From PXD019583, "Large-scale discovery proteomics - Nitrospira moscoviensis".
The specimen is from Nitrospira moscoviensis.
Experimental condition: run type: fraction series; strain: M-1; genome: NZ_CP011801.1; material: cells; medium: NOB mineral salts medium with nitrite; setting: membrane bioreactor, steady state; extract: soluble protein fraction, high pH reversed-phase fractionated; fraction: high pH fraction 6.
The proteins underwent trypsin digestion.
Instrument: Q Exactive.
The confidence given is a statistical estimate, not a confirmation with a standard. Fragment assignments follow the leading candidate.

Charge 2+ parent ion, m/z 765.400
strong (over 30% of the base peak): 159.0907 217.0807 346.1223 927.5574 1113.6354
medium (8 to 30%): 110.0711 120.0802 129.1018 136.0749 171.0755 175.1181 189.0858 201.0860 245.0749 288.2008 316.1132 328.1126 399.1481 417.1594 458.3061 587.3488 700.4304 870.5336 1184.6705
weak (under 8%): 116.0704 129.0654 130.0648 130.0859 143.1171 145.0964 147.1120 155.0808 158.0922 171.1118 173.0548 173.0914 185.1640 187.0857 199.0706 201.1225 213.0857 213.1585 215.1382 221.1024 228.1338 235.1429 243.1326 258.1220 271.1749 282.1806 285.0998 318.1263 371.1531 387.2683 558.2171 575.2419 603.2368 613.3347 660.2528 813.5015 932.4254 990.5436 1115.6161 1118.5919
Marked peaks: {"y1 +R": 175.1181, "y2 +L": 288.2008, "y3 +V": 387.2683, "y4 +A": 458.3061, "y5 +E": 587.3488, "y6 +L": 700.4304, "y8 +GI": 870.5336, "y9 +G": 927.5574, "y10 +W": 1113.6354, "y11 +A": 1184.6705, "b2 +TD": 217.0807, "b3 +E": 346.1223, "b4 +A": 417.1594, "b5 +W": 603.2368, "b6 +G": 660.2528, "y1-NH3": 158.0922, "y2-NH3": 271.1749, "b2-H2O": 199.0706, "b3-H2O": 328.1126, "b4-H2O": 399.1481, "a2": 189.0858, "a3": 318.1263, "a5": 575.2419, "internal GI-CO": 143.1171, "internal GI": 171.1118, "internal EA-CO": 173.0914, "internal VL-CO": 185.1640, "internal EA": 201.0860, "internal VL": 213.1585, "internal LE-CO": 215.1382, "internal GGI": 228.1338, "internal LE": 243.1326, "internal DE": 245.0749, "internal AW": 258.1220, "internal DEA": 316.1132, "W immonium": 159.0907}
First choice: TDEAWGGILEAVLR
Confidence in the match: very high, 99%
Could also be: none close
Modified residues: none
Chemical formula: C68H108N18O22
Monoisotopic mass: 1528.7886 Da
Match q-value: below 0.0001
Protein: Histidine biosynthesis bifunctional protein HisIE (hisI, A0A0K2G8U1)
Location: 118-131
Species: Nitrospira moscoviensis